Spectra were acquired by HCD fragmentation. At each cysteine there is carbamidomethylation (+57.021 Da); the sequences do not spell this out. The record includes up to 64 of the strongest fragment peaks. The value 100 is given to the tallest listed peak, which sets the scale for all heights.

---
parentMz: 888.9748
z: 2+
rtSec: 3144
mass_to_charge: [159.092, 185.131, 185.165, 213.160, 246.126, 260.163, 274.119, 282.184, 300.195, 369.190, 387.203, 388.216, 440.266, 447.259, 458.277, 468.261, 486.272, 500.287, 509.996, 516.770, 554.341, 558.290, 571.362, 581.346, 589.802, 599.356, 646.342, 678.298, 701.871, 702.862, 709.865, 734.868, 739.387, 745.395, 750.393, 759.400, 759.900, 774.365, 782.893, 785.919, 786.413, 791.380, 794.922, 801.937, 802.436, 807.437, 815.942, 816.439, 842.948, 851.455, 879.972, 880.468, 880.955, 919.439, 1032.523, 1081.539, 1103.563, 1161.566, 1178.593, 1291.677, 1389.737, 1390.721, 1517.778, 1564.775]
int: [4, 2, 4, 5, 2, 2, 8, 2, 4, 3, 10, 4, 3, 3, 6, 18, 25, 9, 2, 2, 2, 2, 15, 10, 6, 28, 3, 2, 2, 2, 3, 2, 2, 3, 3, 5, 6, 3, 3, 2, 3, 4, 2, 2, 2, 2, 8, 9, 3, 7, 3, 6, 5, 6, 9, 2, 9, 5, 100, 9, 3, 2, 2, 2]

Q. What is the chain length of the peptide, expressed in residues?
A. Residues: 16.

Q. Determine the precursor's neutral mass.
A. Applying (m/z − 1.00728) × 2 yields 1775.935 Da.

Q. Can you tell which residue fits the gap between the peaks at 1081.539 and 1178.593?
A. The residue mass of proline (P) is 97.053, which matches the gap of 97.054.

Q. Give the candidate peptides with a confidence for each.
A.
  VLSWIPSNNHQLQLAG (confidence 0.99)

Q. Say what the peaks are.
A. imm. W 159.092, a2 185.165, b2 213.160, internal SW-CO 246.126, y3 260.163, internal SW 274.119, b3-H2O 282.184, b3 300.195, internal LSW-H2O 369.190, internal LSW 387.203, y4 388.216, a4 458.277, b4-H2O 468.261, b4 486.272, internal LSWI 500.287, a5 571.362, b5-H2O 581.346, y11²⁺ 589.802, b5 599.356, y12²⁺ 646.342, internal PSNNHQ 678.298, y13²⁺ 739.387, b13-H2O²⁺ 750.393, b13²⁺ 759.400, b13²⁺ iso1 759.900, y14²⁺ 782.893, b14-NH3²⁺ 807.437, b14²⁺ 815.942, b14²⁺ iso1 816.439, b15-NH3²⁺ 842.948, b15²⁺ 851.455, prec-H2O²⁺ 879.972, y8 880.468, y10 1081.539, y11-NH3 1161.566, y11 1178.593, y12 1291.677, b12 1389.737, b13 1517.778, y14 1564.775

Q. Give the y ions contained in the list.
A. y3, y4, y8, y10, y11, y12, y13 and y14.